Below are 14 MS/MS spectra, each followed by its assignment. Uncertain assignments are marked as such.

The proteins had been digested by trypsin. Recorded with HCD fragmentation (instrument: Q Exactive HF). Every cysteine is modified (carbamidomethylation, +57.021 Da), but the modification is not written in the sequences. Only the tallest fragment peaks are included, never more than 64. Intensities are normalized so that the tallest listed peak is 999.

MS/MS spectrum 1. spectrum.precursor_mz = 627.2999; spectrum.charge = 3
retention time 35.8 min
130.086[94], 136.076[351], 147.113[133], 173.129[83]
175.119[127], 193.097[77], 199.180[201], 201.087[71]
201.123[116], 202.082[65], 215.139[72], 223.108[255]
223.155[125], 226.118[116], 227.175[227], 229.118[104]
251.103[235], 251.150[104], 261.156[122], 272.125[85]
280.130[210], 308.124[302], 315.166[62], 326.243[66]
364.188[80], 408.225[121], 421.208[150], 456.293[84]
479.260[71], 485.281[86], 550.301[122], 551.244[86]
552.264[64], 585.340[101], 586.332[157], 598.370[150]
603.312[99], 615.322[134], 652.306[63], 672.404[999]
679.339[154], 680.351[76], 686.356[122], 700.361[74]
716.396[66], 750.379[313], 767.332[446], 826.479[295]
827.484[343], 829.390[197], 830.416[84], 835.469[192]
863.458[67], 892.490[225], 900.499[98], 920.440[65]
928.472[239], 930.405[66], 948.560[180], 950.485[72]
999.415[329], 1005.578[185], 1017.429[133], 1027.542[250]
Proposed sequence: HINADTDYSIAEAAFNK (confidence 99%)
Chemical formula: C82H122N22O29 | Monoisotopic mass: 1878.8748 Da | Share of listed intensity explained: 30% | Order taken from the database: H1-I2, N3-T6
Annotated peaks: 130.086: y1-NH3 | 136.076: Y immonium | 147.113: y1 | 223.155: a2 | 251.150: b2 | 261.156: y2 | 272.125: int AEA | 364.188: int YSI | 408.225: y3 | 479.260: y4 | 550.301: y5 | 652.306: b6 | 679.339: y6 | 750.379: y7 | 767.332: b7 | 863.458: y8 | 930.405: b8 | 950.485: y9 | 999.415: b9-H2O | 1017.429: b9

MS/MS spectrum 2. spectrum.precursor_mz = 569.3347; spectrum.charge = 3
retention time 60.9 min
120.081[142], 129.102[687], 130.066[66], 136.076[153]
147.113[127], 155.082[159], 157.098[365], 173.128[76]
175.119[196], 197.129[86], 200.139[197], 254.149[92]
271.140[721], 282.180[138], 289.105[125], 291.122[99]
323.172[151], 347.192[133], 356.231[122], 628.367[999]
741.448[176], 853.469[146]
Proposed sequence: GVNLPGVSIQLPALAEK (confidence 90%)
Chemical formula: C77H132N20O23 | Monoisotopic mass: 1704.9774 Da | Share of listed intensity explained: 71% | Order taken from the database: G1-V2, L4-Q10, P12-L14, A15-E16
Annotated peaks: 129.102: a2 | 130.066: y2-NH3^2 | 147.113: y1 | 155.082: int PG | 157.098: b2 | 254.149: int PGV | 271.140: b3 | 282.180: int LPA | 347.192: y3 | 628.367: y6 | 741.448: y7

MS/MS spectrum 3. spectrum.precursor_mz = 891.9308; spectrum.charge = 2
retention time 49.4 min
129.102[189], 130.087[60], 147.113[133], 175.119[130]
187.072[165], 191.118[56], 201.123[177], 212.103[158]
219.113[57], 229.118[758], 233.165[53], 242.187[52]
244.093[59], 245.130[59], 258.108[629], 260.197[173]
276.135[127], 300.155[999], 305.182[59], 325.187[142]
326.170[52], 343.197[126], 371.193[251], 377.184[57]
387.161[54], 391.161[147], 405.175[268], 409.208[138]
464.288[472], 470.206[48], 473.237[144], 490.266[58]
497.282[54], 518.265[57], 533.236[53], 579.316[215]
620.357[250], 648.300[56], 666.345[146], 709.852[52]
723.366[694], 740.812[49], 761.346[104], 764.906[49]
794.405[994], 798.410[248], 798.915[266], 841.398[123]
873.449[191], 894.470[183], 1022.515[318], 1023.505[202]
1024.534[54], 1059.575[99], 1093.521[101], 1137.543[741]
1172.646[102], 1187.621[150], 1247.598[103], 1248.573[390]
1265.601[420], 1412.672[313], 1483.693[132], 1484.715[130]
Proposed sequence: IDAAFQDEVAGSDGFLK (confidence 99%)
Chemical formula: C79H119N19O28 | Monoisotopic mass: 1781.8472 Da | Share of listed intensity explained: 72% | Order taken from the database: I1-D2, E8-V9, G14-F15
Annotated peaks: 129.102: y1-H2O | 130.087: y1-NH3 | 147.113: y1 | 187.072: int DA | 191.118: int AF-CO | 201.123: a2 | 219.113: int AF | 229.118: b2 | 242.187: y2-H2O | 244.093: int QD | 258.108: int DAA | 260.197: y2 | 276.135: int FQ | 300.155: b3 | 343.197: a4 | 371.193: b4 | 391.161: int FQD | 405.175: int DAAF | 464.288: y4 | 490.266: a5 | 518.265: b5 | 579.316: y5 | 666.345: y6 | 723.366: y7 | 761.346: b7 | 794.405: y8 | 1022.515: y10 | 1137.543: y11 | 1247.598: y12-H2O | 1248.573: y12-NH3 | 1265.601: y12 | 1412.672: y13

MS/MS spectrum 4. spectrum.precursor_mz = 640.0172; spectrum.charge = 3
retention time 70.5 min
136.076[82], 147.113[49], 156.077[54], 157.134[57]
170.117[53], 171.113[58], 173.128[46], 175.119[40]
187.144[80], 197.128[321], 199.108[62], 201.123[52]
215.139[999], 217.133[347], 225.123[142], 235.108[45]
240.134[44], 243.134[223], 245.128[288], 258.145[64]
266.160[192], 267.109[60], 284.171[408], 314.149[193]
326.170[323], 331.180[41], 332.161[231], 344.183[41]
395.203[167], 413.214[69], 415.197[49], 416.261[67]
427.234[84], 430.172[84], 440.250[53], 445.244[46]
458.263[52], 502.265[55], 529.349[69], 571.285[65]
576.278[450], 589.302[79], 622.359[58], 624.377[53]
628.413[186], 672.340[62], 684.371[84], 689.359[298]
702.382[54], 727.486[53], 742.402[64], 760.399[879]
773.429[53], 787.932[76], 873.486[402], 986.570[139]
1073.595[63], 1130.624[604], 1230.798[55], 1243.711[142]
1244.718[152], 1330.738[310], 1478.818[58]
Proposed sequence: EITPFSLGSLIALYEHK (confidence 99%)
Chemical formula: C90H140N20O26 | Monoisotopic mass: 1917.0248 Da | Share of listed intensity explained: 82% | Order taken from the database: E1-I2, P4-F5
Annotated peaks: 136.076: Y immonium | 147.113: y1 | 171.113: int LG | 173.128: int SL-CO | 199.108: int TP | 201.123: int SL | 215.139: a2 | 217.133: int PF-CO | 225.123: b2-H2O | 235.108: int FS | 240.134: int SLG-H2O | 243.134: b2 | 245.128: int PF | 258.145: int SLG | 266.160: y2-H2O | 267.109: int EH | 284.171: y2 | 314.149: int PFS-H2O | 326.170: b3-H2O | 332.161: int PFS | 344.183: b3 | 395.203: y3-H2O | 413.214: y3 | 430.172: int YEH | 445.244: int PFSL | 502.265: int PFSLG | 576.278: y4 | 589.302: int PFSLGS | 622.359: y11^2 | 672.340: y5-NH3 | 689.359: y5 | 760.399: y6 | 787.932: y14^2 | 873.486: y7 | 986.570: y8 | 1073.595: y9 | 1130.624: y10 | 1243.711: y11 | 1244.718: y11 M+1 | 1330.738: y12

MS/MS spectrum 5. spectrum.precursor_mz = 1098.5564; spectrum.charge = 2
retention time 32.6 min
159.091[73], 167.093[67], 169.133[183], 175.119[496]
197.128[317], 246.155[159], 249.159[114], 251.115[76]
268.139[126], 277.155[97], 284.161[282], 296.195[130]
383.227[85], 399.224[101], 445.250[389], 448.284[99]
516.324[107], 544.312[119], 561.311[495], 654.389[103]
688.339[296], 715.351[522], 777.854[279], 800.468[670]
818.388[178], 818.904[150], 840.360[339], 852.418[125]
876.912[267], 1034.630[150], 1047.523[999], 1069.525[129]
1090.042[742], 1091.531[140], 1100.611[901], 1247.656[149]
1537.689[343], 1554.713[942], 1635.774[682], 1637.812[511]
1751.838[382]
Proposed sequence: IYQRPFGGQSLNFGGEQAAR (confidence 90%)
Chemical formula: C97H146N30O29 | Monoisotopic mass: 2195.0872 Da | Share of listed intensity explained: 41% | Order taken from the database: I1-Y2, Q3-R4, P5-Q9, S10-L11, N12-F13, G14-E16, Q17-A18
Annotated peaks: 175.119: y1 | 246.155: y2 | 249.159: a2 | 277.155: b2 | 445.250: y4 | 561.311: b4 | 688.339: y7 | 818.388: y16^2 | 1047.523: b9 | 1090.042: prec-NH3^2 | 1247.656: b11 | 1635.774: y16 | 1751.838: b16

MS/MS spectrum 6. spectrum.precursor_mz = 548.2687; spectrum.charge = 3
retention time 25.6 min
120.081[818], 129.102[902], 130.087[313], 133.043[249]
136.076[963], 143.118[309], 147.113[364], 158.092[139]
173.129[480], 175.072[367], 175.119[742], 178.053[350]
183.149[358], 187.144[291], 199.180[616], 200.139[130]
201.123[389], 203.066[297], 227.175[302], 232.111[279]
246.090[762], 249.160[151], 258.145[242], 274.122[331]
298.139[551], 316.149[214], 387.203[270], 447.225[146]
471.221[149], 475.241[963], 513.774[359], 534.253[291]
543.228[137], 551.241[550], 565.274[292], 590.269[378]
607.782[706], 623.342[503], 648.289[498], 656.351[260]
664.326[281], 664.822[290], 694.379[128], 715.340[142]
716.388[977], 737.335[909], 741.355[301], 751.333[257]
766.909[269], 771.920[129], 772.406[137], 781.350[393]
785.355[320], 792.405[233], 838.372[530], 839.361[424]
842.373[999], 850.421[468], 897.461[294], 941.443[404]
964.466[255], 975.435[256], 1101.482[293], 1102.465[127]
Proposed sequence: DSILLCVGHNSGNEK (confidence 99%)
Chemical formula: C67H111N21O25S | Monoisotopic mass: 1641.7781 Da | Share of listed intensity explained: 36% | Order taken from the database: D1-S2, G12-E14
Annotated peaks: 129.102: y1-H2O | 130.087: y1-NH3 | 133.043: C(cam) immonium | 147.113: y1 | 175.072: a2 | 203.066: b2 | 258.145: y2-H2O | 298.139: b3-H2O | 316.149: b3 | 387.203: int LLC | 447.225: y4 | 471.221: y9^2 | 534.253: y5 | 551.241: y10^2 | 590.269: b11-NH3^2 | 607.782: y11^2 | 648.289: y6 | 664.326: y12^2 | 664.822: y12^2 M+1 | 785.355: y7 | 842.373: y8 | 941.443: y9 | 1101.482: y10

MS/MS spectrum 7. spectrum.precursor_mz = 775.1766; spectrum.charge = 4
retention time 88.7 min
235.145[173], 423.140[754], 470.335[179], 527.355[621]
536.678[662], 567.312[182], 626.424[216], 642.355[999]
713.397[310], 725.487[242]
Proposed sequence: VYDTSSQPLAALLTQAQQDGATLVVGPLLK (confidence 60%); or none of these (confidence 40%)
Annotated peaks: 235.145: a2 | 470.335: y4 | 527.355: y5 | 626.424: y6 | 725.487: y7

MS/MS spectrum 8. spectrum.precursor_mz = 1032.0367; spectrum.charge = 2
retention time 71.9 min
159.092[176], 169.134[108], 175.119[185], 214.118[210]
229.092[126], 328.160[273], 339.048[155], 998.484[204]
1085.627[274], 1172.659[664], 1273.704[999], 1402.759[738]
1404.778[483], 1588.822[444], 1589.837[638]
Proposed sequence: VNNFWETSGLNILETVAR (confidence 90%)
Chemical formula: C92H143N25O29 | Monoisotopic mass: 2062.0484 Da | Share of listed intensity explained: 83% | Order taken from the database: V1-N2, G9-A17
Annotated peaks: 159.092: W immonium | 175.119: y1 | 214.118: b2 | 229.092: int NN | 328.160: b3 | 1085.627: y10 | 1172.659: y11 | 1273.704: y12 | 1402.759: y13 | 1588.822: y14 | 1589.837: y14 M+1

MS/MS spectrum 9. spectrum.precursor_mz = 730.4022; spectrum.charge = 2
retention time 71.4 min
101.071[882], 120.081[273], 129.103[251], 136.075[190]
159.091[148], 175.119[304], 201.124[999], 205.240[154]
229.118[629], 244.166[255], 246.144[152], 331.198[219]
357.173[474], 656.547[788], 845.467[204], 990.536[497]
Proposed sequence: DIQLWQVVFSPK (confidence 90%)
Chemical formula: C70H106N16O18 | Monoisotopic mass: 1458.7871 Da | Share of listed intensity explained: 72% | Order taken from the database: D1-I2, W5-F9, P11-K12
Annotated peaks: 101.071: Q immonium | 120.081: F immonium | 129.103: y1-H2O | 159.091: W immonium | 201.124: a2 | 229.118: b2 | 244.166: y2 | 331.198: y3 | 357.173: b3 | 990.536: y8

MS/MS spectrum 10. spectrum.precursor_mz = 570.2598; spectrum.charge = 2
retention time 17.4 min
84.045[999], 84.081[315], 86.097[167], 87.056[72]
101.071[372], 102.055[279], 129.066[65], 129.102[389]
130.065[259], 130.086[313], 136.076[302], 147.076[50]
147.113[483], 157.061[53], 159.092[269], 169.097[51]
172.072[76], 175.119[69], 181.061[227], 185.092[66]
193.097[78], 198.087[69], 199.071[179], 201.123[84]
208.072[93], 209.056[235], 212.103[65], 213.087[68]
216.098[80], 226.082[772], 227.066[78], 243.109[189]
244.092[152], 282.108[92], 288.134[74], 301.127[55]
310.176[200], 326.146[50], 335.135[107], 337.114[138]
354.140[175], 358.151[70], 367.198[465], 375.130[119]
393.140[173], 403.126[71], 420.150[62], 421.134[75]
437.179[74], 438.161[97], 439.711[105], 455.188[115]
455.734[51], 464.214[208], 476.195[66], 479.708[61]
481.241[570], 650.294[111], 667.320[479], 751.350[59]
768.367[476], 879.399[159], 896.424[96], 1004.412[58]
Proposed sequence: ENQTWNGYK (confidence 99%)
Chemical formula: C50H70N14O17 | Monoisotopic mass: 1138.5043 Da | Share of listed intensity explained: 73% | Order taken from the database: E1-N2
Annotated peaks: 84.045: E-H2O immonium | 84.081: K-NH3 immonium | 87.056: N immonium | 101.071: Q immonium | 102.055: a1 | 129.102: y1-H2O | 130.086: y1-NH3 | 136.076: Y immonium | 147.113: y1 | 159.092: W immonium | 172.072: int NG | 216.098: a2 | 226.082: b2-H2O | 227.066: b2-NH3 | 243.109: int NQ | 244.092: b2 | 288.134: int TW | 301.127: int WN | 310.176: y2 | 335.135: int NGY | 354.140: b3-H2O | 358.151: int WNG | 367.198: y3 | 439.711: y7-H2O^2 | 455.188: b4-H2O | 464.214: y4-NH3 | 481.241: y4 | 650.294: y5-NH3 | 667.320: y5 | 768.367: y6 | 879.399: y7-NH3 | 896.424: y7

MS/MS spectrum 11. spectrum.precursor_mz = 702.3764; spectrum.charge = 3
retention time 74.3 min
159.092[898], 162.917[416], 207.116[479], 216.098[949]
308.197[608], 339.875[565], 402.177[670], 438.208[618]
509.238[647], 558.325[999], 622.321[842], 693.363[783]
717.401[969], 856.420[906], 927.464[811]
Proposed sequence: TNWLASPPLVVAYALAGSM[+15.9949]K (confidence 90%)
Chemical formula: C97H153N23O27S | Monoisotopic mass: 2104.1027 Da | Share of listed intensity explained: 78% | Order taken from the database: T1-N2, L4-V11, G17-K20
Annotated peaks: 159.092: W immonium | 216.098: b2 | 308.197: int PPL | 402.177: b3 | 438.208: y4 | 509.238: y5 | 558.325: y6-CH4SO | 622.321: y6 | 693.363: y7 | 856.420: y8 | 927.464: y9

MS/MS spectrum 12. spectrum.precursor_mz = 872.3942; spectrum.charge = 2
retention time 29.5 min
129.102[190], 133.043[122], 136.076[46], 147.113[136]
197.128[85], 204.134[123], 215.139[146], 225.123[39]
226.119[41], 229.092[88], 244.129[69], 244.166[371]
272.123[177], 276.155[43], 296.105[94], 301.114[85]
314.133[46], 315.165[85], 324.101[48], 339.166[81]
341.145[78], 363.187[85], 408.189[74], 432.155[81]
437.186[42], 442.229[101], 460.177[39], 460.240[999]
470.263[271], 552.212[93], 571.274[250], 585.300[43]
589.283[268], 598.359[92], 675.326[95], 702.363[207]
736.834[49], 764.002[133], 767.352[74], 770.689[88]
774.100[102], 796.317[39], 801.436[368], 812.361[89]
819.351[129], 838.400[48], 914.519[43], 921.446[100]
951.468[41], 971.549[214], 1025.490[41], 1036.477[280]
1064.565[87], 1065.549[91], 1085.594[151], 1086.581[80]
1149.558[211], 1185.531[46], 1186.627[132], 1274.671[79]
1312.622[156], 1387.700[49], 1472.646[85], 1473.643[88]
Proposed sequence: DGVCYLDCYKPEPK (confidence 99%)
Chemical formula: C76H114N18O25S2 | Monoisotopic mass: 1742.7644 Da | Share of listed intensity explained: 33% | Order taken from the database: D1-V3, C8-Y9, P11-E12
Annotated peaks: 129.102: y1-H2O | 133.043: C(cam) immonium | 136.076: Y immonium | 147.113: y1 | 244.129: a3 | 244.166: y2 | 272.123: b3 | 432.155: b4 | 437.186: int CYL | 470.263: y4 | 552.212: int CYLD | 598.359: y5 | 736.834: y11^2 | 921.446: y7 | 1036.477: y8 | 1149.558: y9 | 1312.622: y10 | 1472.646: y11 | 1473.643: y11 M+1

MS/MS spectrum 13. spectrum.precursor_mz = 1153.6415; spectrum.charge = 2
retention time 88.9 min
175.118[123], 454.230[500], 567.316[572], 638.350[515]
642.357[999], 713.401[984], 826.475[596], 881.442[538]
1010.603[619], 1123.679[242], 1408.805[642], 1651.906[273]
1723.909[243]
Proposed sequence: QITQLANEEGVIALIAGPDVVR (confidence 90%)
Chemical formula: C101H172N28O33 | Monoisotopic mass: 2305.2642 Da | Share of listed intensity explained: 96% | Order taken from the database: Q1-A6, N7-E8, E9-V11, A13-L14, G17-V21
Annotated peaks: 175.118: y1 | 454.230: b4-NH3 | 567.316: b5-NH3 | 638.350: b6-NH3 | 642.357: y6 | 713.401: y7 | 826.475: y8 | 881.442: b8-NH3 | 1010.603: y10 | 1123.679: y11 | 1408.805: y14 | 1651.906: y16

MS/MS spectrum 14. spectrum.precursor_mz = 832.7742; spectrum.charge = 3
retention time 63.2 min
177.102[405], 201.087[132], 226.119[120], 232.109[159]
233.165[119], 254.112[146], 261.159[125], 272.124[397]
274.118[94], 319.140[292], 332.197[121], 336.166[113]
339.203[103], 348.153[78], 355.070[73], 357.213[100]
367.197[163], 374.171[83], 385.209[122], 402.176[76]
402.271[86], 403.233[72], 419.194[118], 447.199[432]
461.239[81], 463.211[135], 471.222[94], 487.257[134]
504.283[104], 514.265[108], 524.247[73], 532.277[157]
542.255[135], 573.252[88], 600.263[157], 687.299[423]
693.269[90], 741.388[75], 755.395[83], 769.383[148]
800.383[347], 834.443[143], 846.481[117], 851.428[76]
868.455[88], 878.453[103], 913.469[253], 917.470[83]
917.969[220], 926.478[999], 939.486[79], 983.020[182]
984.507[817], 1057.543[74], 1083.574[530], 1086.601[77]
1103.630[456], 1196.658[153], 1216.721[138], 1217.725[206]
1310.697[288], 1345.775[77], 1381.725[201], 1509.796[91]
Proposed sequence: EAALFLPSGTQANLVALLSHCQR (confidence 99%)
Chemical formula: C109H178N32O33S | Monoisotopic mass: 2495.2955 Da | Share of listed intensity explained: 64% | Order taken from the database: E1-A2, P7-S8, G9-T10, C21-R23
Annotated peaks: 201.087: b2 | 232.109: y3^2 | 233.165: int LF-CO | 254.112: b3-H2O | 261.159: int LF | 272.124: b3 | 332.197: int ALF | 357.213: a4 | 367.197: b4-H2O | 385.209: b4 | 403.233: int AALF | 463.211: y3 | 471.222: int PSGTQ | 504.283: a5 | 514.265: b5-H2O | 532.277: b5 | 542.255: int PSGTQA | 600.263: y4 | 687.299: y5 | 755.395: y13^2 | 800.383: y6 | 834.443: y15^2 | 868.455: b9-H2O | 913.469: y7 | 917.470: y17-H2O^2 | 917.969: y17-NH3^2 | 926.478: y17^2 | 983.020: y18^2 | 984.507: y8 | 1083.574: y9 | 1196.658: y10 | 1310.697: y11 | 1381.725: y12 | 1509.796: y13